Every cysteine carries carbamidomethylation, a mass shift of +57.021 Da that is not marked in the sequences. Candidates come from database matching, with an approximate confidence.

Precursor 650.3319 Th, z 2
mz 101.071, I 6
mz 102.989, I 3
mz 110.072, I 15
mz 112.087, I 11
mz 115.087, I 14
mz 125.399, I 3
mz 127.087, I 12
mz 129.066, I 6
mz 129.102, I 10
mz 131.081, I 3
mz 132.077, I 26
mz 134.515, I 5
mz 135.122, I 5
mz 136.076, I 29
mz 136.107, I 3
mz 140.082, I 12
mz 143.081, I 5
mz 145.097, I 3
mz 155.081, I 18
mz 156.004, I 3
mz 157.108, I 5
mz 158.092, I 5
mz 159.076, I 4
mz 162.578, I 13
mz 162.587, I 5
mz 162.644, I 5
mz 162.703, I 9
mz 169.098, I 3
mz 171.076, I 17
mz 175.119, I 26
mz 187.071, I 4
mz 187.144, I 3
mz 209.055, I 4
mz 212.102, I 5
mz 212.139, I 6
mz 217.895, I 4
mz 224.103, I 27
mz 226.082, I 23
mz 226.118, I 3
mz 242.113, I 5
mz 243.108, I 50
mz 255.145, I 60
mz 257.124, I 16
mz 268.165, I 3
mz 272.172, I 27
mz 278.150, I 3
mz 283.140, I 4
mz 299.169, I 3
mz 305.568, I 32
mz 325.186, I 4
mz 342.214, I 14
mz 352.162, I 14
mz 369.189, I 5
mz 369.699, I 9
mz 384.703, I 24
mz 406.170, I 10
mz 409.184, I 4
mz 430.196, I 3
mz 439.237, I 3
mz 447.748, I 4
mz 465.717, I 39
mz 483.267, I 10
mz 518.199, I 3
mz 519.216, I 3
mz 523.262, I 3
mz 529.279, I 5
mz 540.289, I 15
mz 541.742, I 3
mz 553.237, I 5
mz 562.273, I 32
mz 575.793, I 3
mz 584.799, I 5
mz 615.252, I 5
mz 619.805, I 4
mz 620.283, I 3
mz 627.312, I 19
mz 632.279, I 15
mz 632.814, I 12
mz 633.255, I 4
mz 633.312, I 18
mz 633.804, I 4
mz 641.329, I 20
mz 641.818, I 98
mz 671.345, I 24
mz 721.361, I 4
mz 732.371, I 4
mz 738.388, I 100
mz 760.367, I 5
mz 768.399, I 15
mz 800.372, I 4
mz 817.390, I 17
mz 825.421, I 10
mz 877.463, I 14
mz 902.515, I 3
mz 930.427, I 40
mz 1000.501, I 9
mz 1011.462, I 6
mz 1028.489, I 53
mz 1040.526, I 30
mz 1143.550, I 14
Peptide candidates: {"NQYRPTGPNPR": 0.99}
Modified residues: none
Molecular formula: C55H86N20O17
Calculated monoisotopic mass: 1298.6480 Da
Intensity explained: 54%
Cleavages seen: 7 of 10
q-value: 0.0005
Protein match: Myeloperoxidase (Mpo, P11247)
Residues: 488-498
Organism: Mus musculus
Measured neutral mass: 1298.649 Da
Cleavage: one end was not made by the enzyme
Peak assignments: 175.12 y1, 272.17 y2, 483.27 y4, 540.29 y5, 738.39 y7, 369.70 y7^2+, 447.75 y8^2+, 529.28 y9^2+, 243.11 b2, 406.17 b3, 562.27 b4, 760.37 b6, 817.39 b7, 1028.49 b9, 157.11 y1-H2O, 158.09 y1-NH3, 255.15 y2-NH3, 369.19 y3-NH3, 523.26 y5-NH3, 721.36 y7-NH3, 877.46 y8-NH3, 439.24 y8-NH3^2+, 1040.53 y9-NH3, 584.80 y10-NH3^2+, 226.08 b2-NH3, 800.37 b7-NH3, 1011.46 b9-NH3, 1000.50 a9, 641.82 precursor-NH3^2+, 127.09 int GP-CO, 131.08 int TG-CO, 155.08 int GP, 159.08 int TG, 212.10 int PN, 101.07 imm Q, 112.09 imm R-NH3, 136.08 imm Y

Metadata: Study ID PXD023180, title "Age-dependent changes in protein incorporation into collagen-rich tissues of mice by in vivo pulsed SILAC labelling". The sample originates from Mus musculus. The sample: treatment: pulsed SILAC heavy lysine diet. The digesting enzyme was trypsin. How were the ions fragmented? By HCD.